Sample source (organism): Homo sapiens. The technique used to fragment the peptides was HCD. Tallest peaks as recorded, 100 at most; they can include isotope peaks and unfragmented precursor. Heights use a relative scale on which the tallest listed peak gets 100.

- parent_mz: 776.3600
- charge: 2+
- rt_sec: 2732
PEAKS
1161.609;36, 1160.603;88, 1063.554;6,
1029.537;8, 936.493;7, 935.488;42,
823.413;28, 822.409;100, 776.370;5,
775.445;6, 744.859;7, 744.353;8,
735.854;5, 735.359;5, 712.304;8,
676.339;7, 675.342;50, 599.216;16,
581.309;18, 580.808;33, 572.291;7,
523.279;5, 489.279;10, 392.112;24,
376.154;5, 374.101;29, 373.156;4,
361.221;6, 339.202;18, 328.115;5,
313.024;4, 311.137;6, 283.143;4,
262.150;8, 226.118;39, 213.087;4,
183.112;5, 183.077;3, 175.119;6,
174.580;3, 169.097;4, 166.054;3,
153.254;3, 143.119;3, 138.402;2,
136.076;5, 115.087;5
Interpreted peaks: 175.119 y1 +R, 262.150 y2 +S, 361.221 y3 +V, 489.279 y4 +Q, 675.342 y6 +GE, 822.409 y7 +F, 935.488 y8 +I, 1063.554 y9 +Q, 1160.603 y10 +P, 580.808 y10++, 392.112 b3 +EDM[Oxidation], 523.279 y9-H2O++, 572.291 y10-NH3++, 328.115 b3-CH4SO, 374.101 b3-H2O, 599.216 b5-H2O, 712.304 b6-H2O, 226.118 int. PQ, 339.202 int. PQI, 373.156 int. M[Oxidation]PQ, 581.309 y10++ 13C, 823.413 y7 13C, 936.493 y8 13C, 1161.609 y10 13C
Likeliest peptide: EDM[Oxidation]PQIFGEQVSR
Est. probability: 99%
Elemental formula: C65H102N18O24S; Precursor mass error: +1.2 ppm; Matched intensity: 85%; Source protein: BTB/POZ domain-containing protein KCTD14 (KCTD14, Q9BQ13); Protein positions: 123-135; Observed mass: 1550.705 Da